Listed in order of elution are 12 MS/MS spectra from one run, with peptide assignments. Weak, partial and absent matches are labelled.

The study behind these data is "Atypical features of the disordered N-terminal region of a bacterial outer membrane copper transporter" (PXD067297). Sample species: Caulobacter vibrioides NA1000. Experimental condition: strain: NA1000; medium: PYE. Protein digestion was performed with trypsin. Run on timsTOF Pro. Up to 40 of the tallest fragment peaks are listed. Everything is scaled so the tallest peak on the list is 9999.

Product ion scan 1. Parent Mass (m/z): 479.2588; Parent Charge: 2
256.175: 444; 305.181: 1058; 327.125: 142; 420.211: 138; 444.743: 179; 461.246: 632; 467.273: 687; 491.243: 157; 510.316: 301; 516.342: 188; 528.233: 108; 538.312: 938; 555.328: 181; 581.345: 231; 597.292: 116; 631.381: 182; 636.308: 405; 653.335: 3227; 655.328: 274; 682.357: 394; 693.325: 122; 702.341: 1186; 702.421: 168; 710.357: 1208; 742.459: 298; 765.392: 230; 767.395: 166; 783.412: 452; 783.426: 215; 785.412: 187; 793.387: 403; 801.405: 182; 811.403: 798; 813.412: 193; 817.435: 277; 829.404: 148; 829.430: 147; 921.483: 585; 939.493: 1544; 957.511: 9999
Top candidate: RVPNADGTK
ID confidence: 99%
Formula: C39H68N14O14
Bonds covered: 7 of 8
Fragment assignments:
957.511	precursor
653.335	b6
710.357	b7
702.341	y7
305.181	y3
538.312	b5
811.403	b8
467.273	b4
783.412	a8
256.175	b2
636.308	b6-NH3
793.387	b8-H2O
682.357	a7
510.316	a5
801.405	y8
491.243	y5
420.211	y4
693.325	b7-NH3

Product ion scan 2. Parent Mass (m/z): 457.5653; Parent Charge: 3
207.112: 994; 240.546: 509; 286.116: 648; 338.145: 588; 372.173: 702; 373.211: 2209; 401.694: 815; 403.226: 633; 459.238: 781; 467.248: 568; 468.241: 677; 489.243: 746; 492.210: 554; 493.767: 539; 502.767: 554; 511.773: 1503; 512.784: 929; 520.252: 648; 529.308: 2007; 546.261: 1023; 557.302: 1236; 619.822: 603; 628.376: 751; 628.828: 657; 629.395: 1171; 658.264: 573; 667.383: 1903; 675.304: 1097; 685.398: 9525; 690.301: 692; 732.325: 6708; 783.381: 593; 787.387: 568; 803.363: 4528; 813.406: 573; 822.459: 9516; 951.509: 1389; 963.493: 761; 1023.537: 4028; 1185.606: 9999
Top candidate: GGAYAEHGVRPEK
ID confidence: 99%
Formula: C59H91N19O19
Bonds covered: 9 of 12
Fragment assignments:
1185.606	y10
685.398	y6
822.459	y7
373.211	y3
529.308	y4
667.383	y6-H2O
511.773	y9++
951.509	y8
628.376	y5
628.828	y11++
403.226	y7-NH3++
619.822	y11-H2O++
338.145	internal AEH
467.248	y8-H2O++
502.767	y9-H2O++

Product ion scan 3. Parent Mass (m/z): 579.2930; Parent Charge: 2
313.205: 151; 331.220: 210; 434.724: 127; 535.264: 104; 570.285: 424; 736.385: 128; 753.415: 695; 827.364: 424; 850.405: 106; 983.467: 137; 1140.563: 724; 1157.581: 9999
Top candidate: AAFDAHVDRR
ID confidence: 90%
Formula: C49H76N18O15
Bonds covered: 4 of 9
Fragment assignments:
1157.581	precursor
753.415	y6
827.364	b8
570.285	precursor-H2O++
331.220	y2
983.467	b9
736.385	y6-NH3
434.724	y7++
535.264	y9-NH3++

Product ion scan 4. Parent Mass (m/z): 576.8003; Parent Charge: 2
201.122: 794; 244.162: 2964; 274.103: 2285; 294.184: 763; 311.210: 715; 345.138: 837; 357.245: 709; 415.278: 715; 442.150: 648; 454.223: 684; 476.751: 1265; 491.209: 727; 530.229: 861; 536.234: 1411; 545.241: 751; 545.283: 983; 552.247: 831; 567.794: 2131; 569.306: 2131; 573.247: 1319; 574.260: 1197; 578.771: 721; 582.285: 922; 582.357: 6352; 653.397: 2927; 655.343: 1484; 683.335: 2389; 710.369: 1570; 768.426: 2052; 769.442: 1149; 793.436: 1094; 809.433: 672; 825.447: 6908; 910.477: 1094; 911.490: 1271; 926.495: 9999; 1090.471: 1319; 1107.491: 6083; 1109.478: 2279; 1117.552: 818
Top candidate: NQTVSELSFK
ID confidence: 90%
Formula: C50H81N13O18
Bonds covered: 4 of 9
Fragment assignments:
567.794	precursor-H2O++
710.369	y6
910.477	y8
294.184	y2
809.433	y7

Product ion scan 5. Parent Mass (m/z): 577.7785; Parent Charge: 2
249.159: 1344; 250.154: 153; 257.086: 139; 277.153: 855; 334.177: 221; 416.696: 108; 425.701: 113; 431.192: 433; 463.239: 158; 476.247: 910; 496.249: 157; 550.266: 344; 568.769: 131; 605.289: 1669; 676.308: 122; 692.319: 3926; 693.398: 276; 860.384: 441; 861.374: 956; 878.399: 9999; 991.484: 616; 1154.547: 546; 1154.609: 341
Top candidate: YIWSEETAR
ID confidence: 99%
Formula: C52H75N13O17
Bonds covered: 5 of 8
Fragment assignments:
878.399	y7
692.319	y6
605.289	y5
249.159	a2
861.374	y7-NH3
476.247	y4
277.153	b2
991.484	y8
1154.547	precursor
860.384	y7-H2O
431.192	y7-NH3++
550.266	b4
463.239	b3
496.249	y8++
568.769	precursor-H2O++

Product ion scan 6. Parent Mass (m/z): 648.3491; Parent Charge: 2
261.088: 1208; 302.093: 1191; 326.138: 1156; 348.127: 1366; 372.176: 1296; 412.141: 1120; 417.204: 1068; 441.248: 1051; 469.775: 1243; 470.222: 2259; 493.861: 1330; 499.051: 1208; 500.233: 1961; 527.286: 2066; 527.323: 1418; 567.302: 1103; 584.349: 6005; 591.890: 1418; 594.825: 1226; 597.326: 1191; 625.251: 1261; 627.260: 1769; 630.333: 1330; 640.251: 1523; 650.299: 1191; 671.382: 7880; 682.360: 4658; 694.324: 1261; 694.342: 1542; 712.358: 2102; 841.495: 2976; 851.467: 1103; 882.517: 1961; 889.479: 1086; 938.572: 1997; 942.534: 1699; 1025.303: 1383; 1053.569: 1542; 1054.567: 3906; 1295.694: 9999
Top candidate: LEDGPISGPAAIR
ID confidence: 90%
Formula: C56H94N16O19
Bonds covered: 5 of 12
Fragment assignments:
1295.694	precursor
671.382	y7
584.349	y6
712.358	b7
527.286	y11++
694.342	b7-H2O
1053.569	y11
527.323	y5
469.775	y10++

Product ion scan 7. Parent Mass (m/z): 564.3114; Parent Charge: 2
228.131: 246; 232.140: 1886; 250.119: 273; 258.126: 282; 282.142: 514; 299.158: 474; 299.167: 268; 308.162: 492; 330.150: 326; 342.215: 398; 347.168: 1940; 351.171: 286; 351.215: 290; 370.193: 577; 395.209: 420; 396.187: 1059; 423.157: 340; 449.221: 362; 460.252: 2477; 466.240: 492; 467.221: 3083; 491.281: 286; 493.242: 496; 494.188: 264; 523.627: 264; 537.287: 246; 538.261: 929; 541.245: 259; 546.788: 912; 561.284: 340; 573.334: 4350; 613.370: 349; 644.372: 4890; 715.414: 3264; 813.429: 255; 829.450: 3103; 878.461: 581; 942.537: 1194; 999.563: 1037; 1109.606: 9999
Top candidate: AAIMPADGLIR
ID confidence: 60%
Close rivals: something unlisted - 40%
Fragment assignments:
644.372	y6
573.334	y5
466.240	b5-H2O
537.287	b6-H2O

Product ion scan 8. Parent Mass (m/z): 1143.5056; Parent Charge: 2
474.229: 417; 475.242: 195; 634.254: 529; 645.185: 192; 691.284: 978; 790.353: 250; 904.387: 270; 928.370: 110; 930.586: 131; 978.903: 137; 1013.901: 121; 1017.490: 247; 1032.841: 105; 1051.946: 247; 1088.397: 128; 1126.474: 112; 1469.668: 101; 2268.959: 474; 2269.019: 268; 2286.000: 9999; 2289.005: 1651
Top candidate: IAEDYGYDEVNLNVGC(cam)PSDR
ID confidence: 90%
Formula: C96H144N26O37S
Bonds covered: 6 of 19
Fragment assignments:
2286.000	precursor
691.284	y6
634.254	y5
474.229	y4
904.387	y8
790.353	y7
1017.490	y9

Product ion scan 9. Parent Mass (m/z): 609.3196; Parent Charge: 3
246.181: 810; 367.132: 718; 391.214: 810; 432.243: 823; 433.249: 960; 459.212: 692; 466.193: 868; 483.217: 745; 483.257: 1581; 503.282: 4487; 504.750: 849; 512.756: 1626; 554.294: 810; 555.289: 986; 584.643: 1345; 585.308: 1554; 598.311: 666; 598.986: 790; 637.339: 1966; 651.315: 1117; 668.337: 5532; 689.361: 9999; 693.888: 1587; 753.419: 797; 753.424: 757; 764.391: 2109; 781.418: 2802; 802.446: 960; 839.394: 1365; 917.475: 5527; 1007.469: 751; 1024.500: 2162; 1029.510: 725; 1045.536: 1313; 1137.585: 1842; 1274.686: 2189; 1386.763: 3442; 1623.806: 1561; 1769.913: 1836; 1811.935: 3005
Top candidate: GKPEAANIQDLWAADVK
ID confidence: 99%
Formula: C81H128N22O26
Bonds covered: 10 of 16
Fragment assignments:
689.361	y6
668.337	b7
917.475	y8
503.282	y5
781.418	b8
1024.500	b10
764.391	b8-NH3
1137.585	b11
512.756	b10++
483.257	b5
1623.806	y15-NH3
1045.536	y9
651.315	b7-NH3
802.446	y7
432.243	y4
246.181	y2
391.214	b8++
554.294	b6
753.424	a8
483.217	internal PEAAN

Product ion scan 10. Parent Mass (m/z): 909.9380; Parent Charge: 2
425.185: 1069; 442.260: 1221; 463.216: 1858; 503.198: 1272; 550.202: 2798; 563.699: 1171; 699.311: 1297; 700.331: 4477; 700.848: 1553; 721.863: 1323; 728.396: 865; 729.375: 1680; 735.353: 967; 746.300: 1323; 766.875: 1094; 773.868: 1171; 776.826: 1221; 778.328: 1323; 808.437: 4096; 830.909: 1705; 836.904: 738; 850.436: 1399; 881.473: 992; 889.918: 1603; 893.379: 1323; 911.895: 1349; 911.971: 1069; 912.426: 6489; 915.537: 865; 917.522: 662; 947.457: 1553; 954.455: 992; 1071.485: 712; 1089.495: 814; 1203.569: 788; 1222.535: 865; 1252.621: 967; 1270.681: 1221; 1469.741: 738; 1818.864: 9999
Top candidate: TGQM(ox)DPAAFGVEPVLDR
ID confidence: 90%
Formula: C78H123N21O27S
Bonds covered: 4 of 16
Fragment assignments:
1818.864	precursor
830.909	y15++
1270.681	y12
766.875	y14++
728.396	y6

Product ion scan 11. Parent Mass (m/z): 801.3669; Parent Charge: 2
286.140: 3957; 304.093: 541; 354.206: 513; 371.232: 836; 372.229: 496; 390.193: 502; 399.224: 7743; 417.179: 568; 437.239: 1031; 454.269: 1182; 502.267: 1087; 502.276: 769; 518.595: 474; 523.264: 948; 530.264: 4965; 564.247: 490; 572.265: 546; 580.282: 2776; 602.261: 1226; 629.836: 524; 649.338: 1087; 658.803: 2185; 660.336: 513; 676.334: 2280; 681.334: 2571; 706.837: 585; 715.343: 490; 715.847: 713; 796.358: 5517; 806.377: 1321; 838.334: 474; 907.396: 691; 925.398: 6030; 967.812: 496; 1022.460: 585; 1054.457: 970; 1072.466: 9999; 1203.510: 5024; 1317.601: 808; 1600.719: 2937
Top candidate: GDILMFEDTGYQGR
ID confidence: 99%
Formula: C69H104N18O24S
Bonds covered: 9 of 13
Fragment assignments:
1072.466	y9
399.224	b4
925.398	y8
796.358	y7
1203.510	y10
530.264	b5
286.140	b3
580.282	y5
681.334	y6
658.803	y11++
806.377	b7
602.261	y10++
502.267	a5
1054.457	y9-H2O
523.264	y4
371.232	a4
715.847	y12++ iso1
907.396	y8-H2O
706.837	y12-NH3++
1022.460	b9
715.343	y12++

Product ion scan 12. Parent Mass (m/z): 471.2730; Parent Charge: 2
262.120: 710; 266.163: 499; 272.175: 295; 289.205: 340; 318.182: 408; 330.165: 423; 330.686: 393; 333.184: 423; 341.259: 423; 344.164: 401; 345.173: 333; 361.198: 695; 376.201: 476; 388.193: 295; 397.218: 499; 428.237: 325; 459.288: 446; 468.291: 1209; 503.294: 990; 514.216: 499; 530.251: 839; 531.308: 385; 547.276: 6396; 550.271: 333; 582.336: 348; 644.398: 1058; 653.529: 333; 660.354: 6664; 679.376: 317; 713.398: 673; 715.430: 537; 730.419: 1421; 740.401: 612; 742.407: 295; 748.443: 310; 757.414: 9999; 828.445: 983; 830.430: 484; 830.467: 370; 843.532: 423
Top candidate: LAPLWWR
ID confidence: 99%
Formula: C48H68N12O8
Bonds covered: 5 of 6
Fragment assignments:
757.414	y5
660.354	y4
547.276	y3
828.445	y6
530.251	y3-NH3
361.198	y2
740.401	y5-NH3
330.686	y4++